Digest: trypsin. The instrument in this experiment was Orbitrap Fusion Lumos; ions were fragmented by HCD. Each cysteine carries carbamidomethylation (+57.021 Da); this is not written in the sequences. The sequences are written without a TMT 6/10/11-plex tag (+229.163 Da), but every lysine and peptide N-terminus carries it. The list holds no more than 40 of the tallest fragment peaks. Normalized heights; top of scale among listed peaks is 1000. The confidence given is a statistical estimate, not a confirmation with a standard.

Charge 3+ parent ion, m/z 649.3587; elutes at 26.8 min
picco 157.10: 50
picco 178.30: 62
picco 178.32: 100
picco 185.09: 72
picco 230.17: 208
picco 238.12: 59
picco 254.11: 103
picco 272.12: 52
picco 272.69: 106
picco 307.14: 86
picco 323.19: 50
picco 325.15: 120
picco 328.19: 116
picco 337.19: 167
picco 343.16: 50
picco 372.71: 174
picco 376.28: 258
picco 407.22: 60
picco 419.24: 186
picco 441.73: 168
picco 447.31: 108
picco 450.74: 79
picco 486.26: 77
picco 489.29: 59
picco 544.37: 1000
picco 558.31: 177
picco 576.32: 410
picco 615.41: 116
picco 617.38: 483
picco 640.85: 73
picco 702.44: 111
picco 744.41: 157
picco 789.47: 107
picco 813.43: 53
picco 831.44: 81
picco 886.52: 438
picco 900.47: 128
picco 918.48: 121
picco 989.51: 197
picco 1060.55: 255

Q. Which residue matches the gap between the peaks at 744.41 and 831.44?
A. Here the gap is 87.03, a match for serine (S) with its residue mass of 87.03.

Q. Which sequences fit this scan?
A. ATSSPASSAAPSSAPAK [very high, 99%]

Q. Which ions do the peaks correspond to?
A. 376.28 [y1] | 447.31 [y2] | 544.37 [y3] | 272.69 [y3++] | 615.41 [y4] | 702.44 [y5] | 789.47 [y6] | 886.52 [y7] | 489.29 [b3] | 576.32 [b4] | 744.41 [b6] | 831.44 [b7] | 918.48 [b8] | 989.51 [b9] | 1060.55 [b10] | 813.43 [b7-H2O] | 900.47 [b8-H2O] | 157.10 [int(SP-CO)] | 185.09 [int(SP)] | 254.11 [int(SSP-H2O)] | 272.12 [int(SSP)] | 343.16 [int(SSPA)] | 230.17 [whole tag]

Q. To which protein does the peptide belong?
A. ATP synthase subunit beta-1, mitochondrial (At5g08670, P83483), residues 52 to 68 (other genes whose proteins hold it: 4).

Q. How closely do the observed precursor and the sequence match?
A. Taking 649.3580 as the calculated m/z, the error equals +1.1 ppm.